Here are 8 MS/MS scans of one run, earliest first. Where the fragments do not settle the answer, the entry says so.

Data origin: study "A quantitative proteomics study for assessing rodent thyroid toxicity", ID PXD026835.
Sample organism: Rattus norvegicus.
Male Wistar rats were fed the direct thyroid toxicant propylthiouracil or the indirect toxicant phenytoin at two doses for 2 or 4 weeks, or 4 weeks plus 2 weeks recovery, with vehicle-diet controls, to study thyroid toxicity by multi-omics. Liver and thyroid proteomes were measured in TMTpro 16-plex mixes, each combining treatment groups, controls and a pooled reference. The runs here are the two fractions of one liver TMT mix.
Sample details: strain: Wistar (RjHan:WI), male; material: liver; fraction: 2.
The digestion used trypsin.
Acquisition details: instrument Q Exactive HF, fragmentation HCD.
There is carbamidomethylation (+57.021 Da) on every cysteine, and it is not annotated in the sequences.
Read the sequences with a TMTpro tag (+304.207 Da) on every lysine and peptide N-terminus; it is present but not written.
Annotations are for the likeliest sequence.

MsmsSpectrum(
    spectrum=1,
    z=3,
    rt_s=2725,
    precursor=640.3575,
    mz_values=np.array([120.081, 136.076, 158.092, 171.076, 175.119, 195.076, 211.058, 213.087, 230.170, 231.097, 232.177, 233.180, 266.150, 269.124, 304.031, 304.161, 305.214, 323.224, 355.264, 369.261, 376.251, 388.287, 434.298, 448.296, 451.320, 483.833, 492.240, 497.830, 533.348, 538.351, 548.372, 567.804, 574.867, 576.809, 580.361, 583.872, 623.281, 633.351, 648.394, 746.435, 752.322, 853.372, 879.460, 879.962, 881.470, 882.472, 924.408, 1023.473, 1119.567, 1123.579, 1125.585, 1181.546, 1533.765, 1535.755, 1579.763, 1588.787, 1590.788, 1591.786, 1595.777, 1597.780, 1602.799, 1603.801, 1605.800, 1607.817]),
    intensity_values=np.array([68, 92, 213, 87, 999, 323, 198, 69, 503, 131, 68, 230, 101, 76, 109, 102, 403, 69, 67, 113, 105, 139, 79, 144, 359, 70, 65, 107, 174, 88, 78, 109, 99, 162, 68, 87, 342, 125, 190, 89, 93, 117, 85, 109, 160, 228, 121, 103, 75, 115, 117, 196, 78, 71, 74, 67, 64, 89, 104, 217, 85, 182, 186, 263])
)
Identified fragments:
| m/z | ion |
|---|---|
| 175.119 | y1 +R |
| 304.161 | y2 +E |
| 492.240 | y4 +ST |
| 623.281 | y5 +M |
| 752.322 | y6 +E |
| 853.372 | y7 +T |
| 924.408 | y8 +A |
| 1023.473 | y9 +V |
| 1181.546 | y11 +GT |
| 369.261 | b1²⁺ +K |
| 448.296 | b3²⁺ +GT |
| 497.830 | b4²⁺ +V |
| 533.348 | b5²⁺ +A |
| 583.872 | b6²⁺ +T |
| 648.394 | b7²⁺ +E |
| 158.092 | y1-NH3 |
| 574.867 | b6-H2O²⁺ |
| 305.214 | whole tag |
Candidate: KGTVATEMSTER at M+1 [0.99]
Calculated monoisotopic mass: 1917.0487 Da
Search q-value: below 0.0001
Source protein: Apolipoprotein B-100 (Apob, Q7TMA5)
Precursor neutral mass: 1918.051 Da (M+1 peak)

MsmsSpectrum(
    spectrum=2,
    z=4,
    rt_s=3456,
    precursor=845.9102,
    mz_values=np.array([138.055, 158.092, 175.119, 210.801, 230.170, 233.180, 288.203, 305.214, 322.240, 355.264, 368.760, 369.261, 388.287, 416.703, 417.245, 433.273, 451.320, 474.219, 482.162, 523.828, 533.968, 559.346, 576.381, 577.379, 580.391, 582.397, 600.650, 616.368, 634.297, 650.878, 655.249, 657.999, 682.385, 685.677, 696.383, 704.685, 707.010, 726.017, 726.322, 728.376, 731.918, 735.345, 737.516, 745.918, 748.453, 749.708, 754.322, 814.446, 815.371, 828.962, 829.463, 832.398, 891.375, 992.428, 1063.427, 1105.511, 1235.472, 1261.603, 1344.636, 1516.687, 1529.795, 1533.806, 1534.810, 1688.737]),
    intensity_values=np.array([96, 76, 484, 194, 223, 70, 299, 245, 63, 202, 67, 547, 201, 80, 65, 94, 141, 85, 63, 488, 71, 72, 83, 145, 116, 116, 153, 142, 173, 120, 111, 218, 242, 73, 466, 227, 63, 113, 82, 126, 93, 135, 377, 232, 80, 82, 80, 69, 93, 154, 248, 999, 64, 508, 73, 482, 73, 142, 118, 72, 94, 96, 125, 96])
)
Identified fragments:
| m/z | ion |
|---|---|
| 175.119 | y1 +R |
| 288.203 | y2 +L |
| 417.245 | y3 +E |
| 634.297 | y5 +GC |
| 735.345 | y6 +T |
| 832.398 | y7 +P |
| 416.703 | y7²⁺ |
| 992.428 | y8 +C |
| 1105.511 | y9 +L |
| 1261.603 | y11 +GV |
| 737.516 | b1 +K |
| 369.261 | b1²⁺ |
| 523.828 | b4²⁺ +PPD |
| 559.346 | b5²⁺ +A |
| 616.368 | b7²⁺ +GG |
| 696.383 | b8²⁺ +C |
| 745.918 | b9²⁺ +V |
| 814.446 | b10²⁺ +H |
| 600.650 | b12³⁺ +GD |
| 657.999 | b14³⁺ +GD |
| 707.010 | b15³⁺ +M[Oxidation] |
| 726.017 | b16³⁺ +G |
| 158.092 | y1-NH3 |
| 815.371 | y7-NH3 |
| 1344.636 | y12-CH4SO |
| 1516.687 | y14-CH4SO |
| 1688.737 | y16-CH4SO |
| 305.214 | whole tag |
Candidate: KPPDAGGCVHGDGDM[Oxidation]GVLCPTGCELR at M+1 [0.99]
Calculated monoisotopic mass: 3378.6074 Da
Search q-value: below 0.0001
Source protein: Fibrinogen beta chain (Fgb, P14480)
Precursor neutral mass: 3379.612 Da (M+1 peak)

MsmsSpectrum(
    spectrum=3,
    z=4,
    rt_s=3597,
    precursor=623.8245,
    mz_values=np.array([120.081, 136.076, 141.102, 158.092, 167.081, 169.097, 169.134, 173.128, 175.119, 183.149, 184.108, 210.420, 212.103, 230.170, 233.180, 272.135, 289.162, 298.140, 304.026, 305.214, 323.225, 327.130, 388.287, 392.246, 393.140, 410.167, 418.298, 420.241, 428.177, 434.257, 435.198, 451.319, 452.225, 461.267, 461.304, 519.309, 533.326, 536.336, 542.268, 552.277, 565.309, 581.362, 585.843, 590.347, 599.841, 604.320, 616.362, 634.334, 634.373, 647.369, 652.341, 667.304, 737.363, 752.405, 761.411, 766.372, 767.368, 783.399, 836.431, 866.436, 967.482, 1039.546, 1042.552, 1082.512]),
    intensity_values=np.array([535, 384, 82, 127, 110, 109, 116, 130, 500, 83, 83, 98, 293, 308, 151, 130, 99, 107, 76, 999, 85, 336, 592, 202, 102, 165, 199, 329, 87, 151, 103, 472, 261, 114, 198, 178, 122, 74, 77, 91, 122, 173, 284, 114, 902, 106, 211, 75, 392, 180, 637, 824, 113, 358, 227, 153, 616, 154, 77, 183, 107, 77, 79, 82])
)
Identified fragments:
| m/z | ion |
|---|---|
| 175.119 | y1 +R |
| 289.162 | y2 +N |
| 452.225 | y3 +Y |
| 565.309 | y4 +L |
| 652.341 | y5 +S |
| 767.368 | y6 +D |
| 866.436 | y7 +V |
| 967.482 | y8 +T |
| 1082.512 | y9 +D |
| 392.246 | b1 +S |
| 552.277 | b2 +C |
| 667.304 | b3 +D |
| 766.372 | b4 +V |
| 599.841 | b5²⁺ +K |
| 158.092 | y1-NH3 |
| 272.135 | y2-NH3 |
| 435.198 | y3-NH3 |
| 634.334 | y5-H2O |
| 327.130 | int. PND |
| 428.177 | int. PNDT |
| 136.076 | immonium Y |
| 305.214 | whole tag |
Candidate: SCDVKPNDTVDSLYNR at M+1 [0.99]
Calculated monoisotopic mass: 2490.2670 Da
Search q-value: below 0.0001
Precursor neutral mass: 2491.269 Da (M+1 peak)

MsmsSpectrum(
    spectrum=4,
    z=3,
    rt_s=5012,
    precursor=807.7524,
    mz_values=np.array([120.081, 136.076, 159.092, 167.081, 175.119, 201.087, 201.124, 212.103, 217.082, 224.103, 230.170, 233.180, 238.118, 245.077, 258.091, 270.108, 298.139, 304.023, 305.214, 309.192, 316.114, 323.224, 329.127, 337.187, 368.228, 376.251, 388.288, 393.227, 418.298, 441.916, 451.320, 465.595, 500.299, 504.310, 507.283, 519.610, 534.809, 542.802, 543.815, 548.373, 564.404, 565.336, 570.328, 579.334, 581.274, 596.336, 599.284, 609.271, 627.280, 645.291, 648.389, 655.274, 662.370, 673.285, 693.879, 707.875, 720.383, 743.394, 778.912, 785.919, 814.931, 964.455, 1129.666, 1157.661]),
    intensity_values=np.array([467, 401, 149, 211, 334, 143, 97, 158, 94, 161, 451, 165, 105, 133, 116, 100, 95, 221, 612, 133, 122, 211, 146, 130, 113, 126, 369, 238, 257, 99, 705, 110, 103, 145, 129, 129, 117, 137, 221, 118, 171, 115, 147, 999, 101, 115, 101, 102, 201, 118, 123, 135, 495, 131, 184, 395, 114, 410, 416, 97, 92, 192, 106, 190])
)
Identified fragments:
| m/z | ion |
|---|---|
| 500.299 | b7²⁺ |
| 543.815 | b8²⁺ +S |
| 1157.661 | b9 +A |
| 579.334 | b9²⁺ |
| 707.875 | b11²⁺ +PC |
| 743.394 | b12²⁺ +A |
| 778.912 | b13²⁺ +A |
| 534.809 | b8-H2O²⁺ |
| 570.328 | b9-H2O²⁺ |
| 1129.666 | a9 |
| 316.114 | int. AED |
| 329.127 | int. APC |
| 136.076 | immonium Y |
| 305.214 | whole tag |
Candidate: ERPAAAVSAPCAAAEDAAILY [0.40]; alternatively none of these [0.60]
Precursor neutral mass: 2420.235 Da

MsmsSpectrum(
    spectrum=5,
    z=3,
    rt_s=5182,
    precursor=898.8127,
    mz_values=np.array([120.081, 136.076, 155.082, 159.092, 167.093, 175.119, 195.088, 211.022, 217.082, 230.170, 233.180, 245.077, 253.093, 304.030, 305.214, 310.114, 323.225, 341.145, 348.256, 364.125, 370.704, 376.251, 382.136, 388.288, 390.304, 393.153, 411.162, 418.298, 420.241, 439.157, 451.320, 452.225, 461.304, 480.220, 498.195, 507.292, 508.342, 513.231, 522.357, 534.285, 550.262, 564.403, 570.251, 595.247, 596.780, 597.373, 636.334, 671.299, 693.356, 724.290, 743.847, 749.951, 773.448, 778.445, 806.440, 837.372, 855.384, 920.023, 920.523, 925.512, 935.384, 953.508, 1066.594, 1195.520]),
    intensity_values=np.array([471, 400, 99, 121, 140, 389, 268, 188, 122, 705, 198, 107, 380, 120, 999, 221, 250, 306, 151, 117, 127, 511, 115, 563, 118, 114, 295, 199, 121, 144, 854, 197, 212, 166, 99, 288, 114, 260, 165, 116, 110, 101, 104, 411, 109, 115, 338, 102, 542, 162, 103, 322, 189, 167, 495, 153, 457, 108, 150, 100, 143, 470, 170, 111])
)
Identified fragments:
| m/z | ion |
|---|---|
| 513.231 | y4 |
| 570.251 | y5 +G |
| 671.299 | y6 +T |
| 855.384 | y8 +PS |
| 1195.520 | y12 |
| 376.251 | b1 +A |
| 507.292 | b2 +M |
| 636.334 | b3 +E |
| 693.356 | b4 +G |
| 806.440 | b5 +I |
| 953.508 | b6 +F |
| 1066.594 | b7 +I |
| 749.951 | b8²⁺ +K |
| 920.023 | b12²⁺ |
| 837.372 | y8-H2O |
| 348.256 | a1 |
| 778.445 | a5 |
| 925.512 | a6 |
| 310.114 | int. GHD |
| 341.145 | int. PGAD |
| 364.125 | int. HDE-H2O |
| 382.136 | int. HDE |
| 411.162 | int. TGHD |
| 439.157 | int. GHDE |
| 480.220 | int. PSTGH |
| 595.247 | int. PSTGHD |
| 120.081 | immonium F |
| 305.214 | whole tag |
| 920.523 | b12²⁺ 13C |
Candidate: AMEGIFIKPGADPSTGHDEL at M+1 [0.99]
Calculated monoisotopic mass: 2692.4027 Da
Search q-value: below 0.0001
Source protein: Stromal cell-derived factor 2-like 1 (Sdf2l1, D4A9Y0)
Precursor neutral mass: 2693.416 Da (M+1 peak)

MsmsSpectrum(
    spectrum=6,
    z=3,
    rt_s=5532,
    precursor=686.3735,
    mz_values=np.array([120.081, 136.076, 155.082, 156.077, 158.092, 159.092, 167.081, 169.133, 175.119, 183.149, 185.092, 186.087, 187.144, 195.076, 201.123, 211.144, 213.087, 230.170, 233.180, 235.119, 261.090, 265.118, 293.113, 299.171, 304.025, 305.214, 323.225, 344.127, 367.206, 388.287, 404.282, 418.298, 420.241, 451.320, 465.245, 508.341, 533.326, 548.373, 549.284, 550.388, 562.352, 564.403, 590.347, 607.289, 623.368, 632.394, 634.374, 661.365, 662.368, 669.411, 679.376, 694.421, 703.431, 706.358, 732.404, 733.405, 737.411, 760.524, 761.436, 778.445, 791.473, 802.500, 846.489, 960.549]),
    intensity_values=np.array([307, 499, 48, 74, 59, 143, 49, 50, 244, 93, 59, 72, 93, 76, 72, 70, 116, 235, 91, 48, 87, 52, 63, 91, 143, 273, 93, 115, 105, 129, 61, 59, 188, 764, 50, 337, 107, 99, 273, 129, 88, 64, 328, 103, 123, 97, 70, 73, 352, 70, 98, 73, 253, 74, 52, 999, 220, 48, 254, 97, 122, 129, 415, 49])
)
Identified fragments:
| m/z | ion |
|---|---|
| 451.320 | y1 +K |
| 508.341 | y2 +G |
| 623.368 | y3 +N[Deamidated] |
| 737.411 | y4 +N |
| 420.241 | b1 +D |
| 549.284 | b2 +E |
| 662.368 | b3 +I |
| 733.405 | b4 +A |
| 846.489 | b5 +I |
| 634.374 | a3 |
| 305.214 | whole tag |
Candidate: DEIAIMETINN[Deamidated]GK [0.99]
Calculated monoisotopic mass: 2056.1008 Da
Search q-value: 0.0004
Source protein: 4-trimethylaminobutyraldehyde dehydrogenase (Aldh9a1, Q9JLJ3)
Precursor neutral mass: 2056.099 Da

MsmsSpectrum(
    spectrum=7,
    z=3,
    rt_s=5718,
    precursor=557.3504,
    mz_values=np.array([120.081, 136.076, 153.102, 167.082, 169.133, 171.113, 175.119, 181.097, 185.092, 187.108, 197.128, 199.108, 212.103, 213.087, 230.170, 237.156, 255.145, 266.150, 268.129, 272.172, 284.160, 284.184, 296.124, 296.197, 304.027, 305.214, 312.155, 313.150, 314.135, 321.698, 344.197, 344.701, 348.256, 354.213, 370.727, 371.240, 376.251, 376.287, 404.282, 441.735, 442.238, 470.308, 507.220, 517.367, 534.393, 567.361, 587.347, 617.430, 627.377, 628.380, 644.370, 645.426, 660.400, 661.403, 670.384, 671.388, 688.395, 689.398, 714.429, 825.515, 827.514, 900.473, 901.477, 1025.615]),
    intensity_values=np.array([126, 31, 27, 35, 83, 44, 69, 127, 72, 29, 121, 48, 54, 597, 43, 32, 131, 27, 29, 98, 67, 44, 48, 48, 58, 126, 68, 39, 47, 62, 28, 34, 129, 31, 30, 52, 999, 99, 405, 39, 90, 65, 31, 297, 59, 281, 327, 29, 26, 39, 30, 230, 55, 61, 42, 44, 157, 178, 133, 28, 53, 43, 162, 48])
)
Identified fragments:
| m/z | ion |
|---|---|
| 175.119 | y1 +R |
| 272.172 | y2 +P |
| 371.240 | y3 +V |
| 470.308 | y4 +V |
| 567.361 | y5 +P |
| 284.184 | y5²⁺ |
| 714.429 | y6 +F |
| 827.514 | y7 +I |
| 1025.615 | y9 +PT |
| 404.282 | b1 +V |
| 517.367 | b2 +L |
| 645.426 | b3 +Q |
| 255.145 | y2-NH3 |
| 354.213 | y3-NH3 |
| 825.515 | b5-H2O |
| 376.287 | a1 |
| 617.430 | a3 |
| 296.197 | int. PVV |
| 344.197 | int. FPV |
| 120.081 | immonium F |
| 305.214 | whole tag |
Candidate: VLQPTIFPVVPR [0.99]
Calculated monoisotopic mass: 1669.0252 Da
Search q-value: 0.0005
Source protein: Long-chain-fatty-acid--CoA ligase 1 (Acsl1, P18163)
Precursor neutral mass: 1669.029 Da

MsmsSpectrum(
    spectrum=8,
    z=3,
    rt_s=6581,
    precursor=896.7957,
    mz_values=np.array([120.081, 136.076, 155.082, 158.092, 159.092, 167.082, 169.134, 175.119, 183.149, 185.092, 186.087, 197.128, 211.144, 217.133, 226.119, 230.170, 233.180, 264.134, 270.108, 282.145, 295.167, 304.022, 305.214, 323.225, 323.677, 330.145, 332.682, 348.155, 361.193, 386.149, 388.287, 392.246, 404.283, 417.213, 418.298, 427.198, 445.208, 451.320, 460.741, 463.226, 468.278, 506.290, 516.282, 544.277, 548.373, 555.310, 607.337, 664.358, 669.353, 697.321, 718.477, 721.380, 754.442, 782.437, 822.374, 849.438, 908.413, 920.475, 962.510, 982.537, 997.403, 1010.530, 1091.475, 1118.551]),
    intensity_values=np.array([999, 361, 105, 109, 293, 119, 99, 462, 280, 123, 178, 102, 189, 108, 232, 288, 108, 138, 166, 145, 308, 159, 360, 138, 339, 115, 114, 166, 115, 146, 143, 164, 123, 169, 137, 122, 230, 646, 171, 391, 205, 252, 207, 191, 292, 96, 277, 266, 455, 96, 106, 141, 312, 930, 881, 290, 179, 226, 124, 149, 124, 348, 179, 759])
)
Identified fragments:
| m/z | ion |
|---|---|
| 175.119 | y1 +R |
| 908.413 | y8 |
| 1118.551 | y10 +PI |
| 468.278 | b1 +Y |
| 555.310 | b2 +S |
| 669.353 | b4 +GG |
| 782.437 | b5 +L |
| 158.092 | y1-NH3 |
| 754.442 | a5 |
| 264.134 | int. PPS-H2O |
| 282.145 | int. PPS |
| 330.145 | int. PSY-H2O |
| 348.155 | int. PSY |
| 445.208 | int. PPSY |
| 544.277 | int. PPSYV |
| 136.076 | immonium Y |
| 305.214 | whole tag |
Candidate: YSGGLPM[Oxidation]PPSYVPIAMSELSDR at M+1 [0.65]; alternatively none of these [0.35]
Precursor neutral mass: 2687.365 Da (M+1 peak)